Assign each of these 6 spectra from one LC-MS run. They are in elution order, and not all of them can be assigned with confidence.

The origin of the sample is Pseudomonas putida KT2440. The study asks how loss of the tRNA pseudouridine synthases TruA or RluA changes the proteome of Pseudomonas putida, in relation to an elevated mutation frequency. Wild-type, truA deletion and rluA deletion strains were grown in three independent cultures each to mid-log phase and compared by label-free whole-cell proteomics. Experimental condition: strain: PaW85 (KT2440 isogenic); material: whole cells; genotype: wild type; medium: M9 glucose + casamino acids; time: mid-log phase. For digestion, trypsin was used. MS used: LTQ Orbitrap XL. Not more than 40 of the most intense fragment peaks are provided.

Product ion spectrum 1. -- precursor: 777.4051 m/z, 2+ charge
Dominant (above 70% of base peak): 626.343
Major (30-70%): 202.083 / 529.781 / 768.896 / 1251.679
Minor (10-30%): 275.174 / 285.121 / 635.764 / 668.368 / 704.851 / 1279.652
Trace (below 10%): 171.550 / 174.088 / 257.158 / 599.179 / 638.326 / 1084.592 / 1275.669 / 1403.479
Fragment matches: {"626.343": "y12(2+)", "1251.679": "y12", "202.083": "b2", "768.896": "precursor-17(2+)", "275.174": "y2", "285.121": "b3-18", "1279.652": "b13", "174.088": "a2"}
Top hit: NSTPAGSHKVGKDQK
Confidence in the match: 60%

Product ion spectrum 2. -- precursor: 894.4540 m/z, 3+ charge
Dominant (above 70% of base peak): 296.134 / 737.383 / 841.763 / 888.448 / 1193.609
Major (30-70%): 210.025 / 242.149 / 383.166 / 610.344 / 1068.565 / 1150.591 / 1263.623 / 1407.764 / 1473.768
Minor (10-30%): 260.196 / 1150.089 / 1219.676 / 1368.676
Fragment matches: {"841.763": "y24(3+)", "296.134": "b3", "888.448": "precursor-18(3+)", "1193.609": "y23(2+)", "1068.565": "y21(2+)", "242.149": "int IQ", "1407.764": "y14", "383.166": "b4", "1150.591": "y22(2+) iso1", "610.344": "y12(2+)", "1219.676": "y12", "1150.089": "y22(2+)", "260.196": "y2"}
Top hit: TGHSYSAESIQLSTGPIHEGANIALK
Confidence in the match: 60%

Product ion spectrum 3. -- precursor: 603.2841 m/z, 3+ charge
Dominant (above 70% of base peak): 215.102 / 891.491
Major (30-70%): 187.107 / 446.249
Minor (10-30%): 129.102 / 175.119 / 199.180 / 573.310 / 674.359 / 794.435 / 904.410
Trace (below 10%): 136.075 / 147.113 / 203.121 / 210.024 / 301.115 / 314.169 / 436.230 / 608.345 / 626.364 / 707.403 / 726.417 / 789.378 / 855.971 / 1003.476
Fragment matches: {"904.410": "y8", "573.310": "y5", "674.359": "y6", "175.119": "y1", "789.378": "y7", "136.075": "immonium Y", "1003.476": "y9", "301.115": "b3"}
Top hit: DGQYDIIVDDTGNNLR
Confidence in the match: 90%
Monoisotopic mass: 1806.8384 Da
Taxon: Pseudomonas putida

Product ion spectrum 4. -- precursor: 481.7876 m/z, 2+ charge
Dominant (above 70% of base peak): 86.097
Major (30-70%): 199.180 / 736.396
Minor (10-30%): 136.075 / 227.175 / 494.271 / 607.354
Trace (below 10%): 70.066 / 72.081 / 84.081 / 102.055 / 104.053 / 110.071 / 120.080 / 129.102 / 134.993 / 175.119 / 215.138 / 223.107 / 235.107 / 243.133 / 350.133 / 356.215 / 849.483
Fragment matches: {"86.097": "immonium L/I", "199.180": "a2", "736.396": "y6", "227.175": "b2", "607.354": "y5", "494.271": "y4", "120.080": "immonium F", "849.483": "y7", "175.119": "y1", "243.133": "int LE", "356.215": "b3", "215.138": "int LT", "102.055": "immonium E"}
Top hit: LLELTFAR
Confidence in the match: 99%
Monoisotopic mass: 961.5597 Da
Taxon: Pseudomonas putida

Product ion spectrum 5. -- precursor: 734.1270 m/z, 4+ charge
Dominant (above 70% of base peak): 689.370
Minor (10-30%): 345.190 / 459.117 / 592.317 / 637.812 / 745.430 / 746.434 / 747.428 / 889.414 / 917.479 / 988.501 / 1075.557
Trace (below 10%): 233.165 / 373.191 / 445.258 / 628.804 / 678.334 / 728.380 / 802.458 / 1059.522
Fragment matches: {"689.370": "y6", "345.190": "y6(2+)", "1075.557": "y10", "889.414": "b8", "637.812": "b12(2+)", "592.317": "y5", "988.501": "b9", "917.479": "y8", "802.458": "y7", "628.804": "b12-18(2+)", "445.258": "y4", "1059.522": "b10", "678.334": "b13-18(2+)", "373.191": "b3-17"}
Top hit: KFNAQANDVANTVVLC[+57.0215]ISADLPFAQAR
Confidence in the match: 90%
Monoisotopic mass: 2932.4865 Da
Taxon: Pseudomonas putida

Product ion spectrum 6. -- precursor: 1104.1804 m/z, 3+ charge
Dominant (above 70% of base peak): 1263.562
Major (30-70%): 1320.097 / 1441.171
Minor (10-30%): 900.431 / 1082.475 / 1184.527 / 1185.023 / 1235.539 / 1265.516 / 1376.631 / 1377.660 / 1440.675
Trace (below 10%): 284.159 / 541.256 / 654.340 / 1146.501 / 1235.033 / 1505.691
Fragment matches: {"1263.562": "y22(2+)", "1320.097": "y23(2+)", "1441.171": "y26(2+) iso1", "1185.023": "y20(2+) iso1", "1376.631": "y24(2+)", "900.431": "y7", "1082.475": "y18(2+)", "1440.675": "y26(2+)", "1184.527": "y20(2+)", "1235.539": "y21(2+) iso1", "1146.501": "y9", "284.159": "b3-18", "1235.033": "y21(2+)", "541.256": "b6-18", "654.340": "b7-18"}
Top hit: TSLEGALLGTGFPFRDGQMADMDNYLGMFR
Confidence in the match: 90%
Monoisotopic mass: 3309.5257 Da
Taxon: Pseudomonas putida